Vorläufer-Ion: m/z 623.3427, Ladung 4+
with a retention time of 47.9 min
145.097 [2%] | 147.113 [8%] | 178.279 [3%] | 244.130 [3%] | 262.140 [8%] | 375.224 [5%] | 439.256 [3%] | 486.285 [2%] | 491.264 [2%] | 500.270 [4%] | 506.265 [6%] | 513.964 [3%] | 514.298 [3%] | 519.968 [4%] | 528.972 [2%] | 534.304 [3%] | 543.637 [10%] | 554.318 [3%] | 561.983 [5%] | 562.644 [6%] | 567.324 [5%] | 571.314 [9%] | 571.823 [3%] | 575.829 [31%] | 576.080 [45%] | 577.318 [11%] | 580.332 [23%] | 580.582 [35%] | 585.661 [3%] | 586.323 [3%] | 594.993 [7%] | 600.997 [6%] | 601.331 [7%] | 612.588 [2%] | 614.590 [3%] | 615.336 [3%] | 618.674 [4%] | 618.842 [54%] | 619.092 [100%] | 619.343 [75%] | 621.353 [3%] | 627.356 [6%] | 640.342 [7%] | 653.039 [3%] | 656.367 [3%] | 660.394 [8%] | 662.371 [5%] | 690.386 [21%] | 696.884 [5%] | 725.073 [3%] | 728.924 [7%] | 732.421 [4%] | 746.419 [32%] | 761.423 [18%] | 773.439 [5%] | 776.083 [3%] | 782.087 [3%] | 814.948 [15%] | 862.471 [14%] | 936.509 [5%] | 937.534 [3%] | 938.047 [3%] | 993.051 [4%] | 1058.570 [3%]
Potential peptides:
* GDPLLDQRRLDLVHTAALMLDK | 0.99
PTMs: none | Formula: C108H184N32O33S | Error: -0.3 ppm | Explained intensity: 72% | Backbone bonds with an ion: 13 of 21 | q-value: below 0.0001 | Precursor neutral mass: 2489.342 Da | Order not shown by the fragments: G1-D2, P3-D6, Q7-D11
Ion assignments:
  147.113 y1
  244.130 y2-H2O
  262.140 y2
  375.224 y3
  439.256 int DPLL
  491.264 y9-H2O 2+
  500.270 y9 2+
  506.265 y4
  543.637 b14 3+
  577.318 b15 3+
  580.332 y20 4+
  580.582 y20 4+ isotope
  600.997 b16 3+
  601.331 b16 3+ isotope
  618.842 p-H2O 4+
  619.092 p-NH3 4+
  619.343 p-NH3 4+ isotope
  627.356 y16 3+
  640.342 b11 2+
  662.371 b18 3+
  690.386 y6
  696.884 b12 2+
  746.419 b13 2+
  761.423 y7
  773.439 y20 3+
  782.087 b21 3+
  814.948 b14 2+
  862.471 y8
  936.509 b17 2+
  993.051 b18 2+
  1058.570 b19 2+

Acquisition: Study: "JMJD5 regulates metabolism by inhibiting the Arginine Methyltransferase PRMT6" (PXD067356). The study covers Homo sapiens and Mus musculus. The sample: genotype: JMJD5 wild type. Digestion was done with trypsin. Recorded with HCD fragmentation (instrument: Orbitrap Fusion Lumos).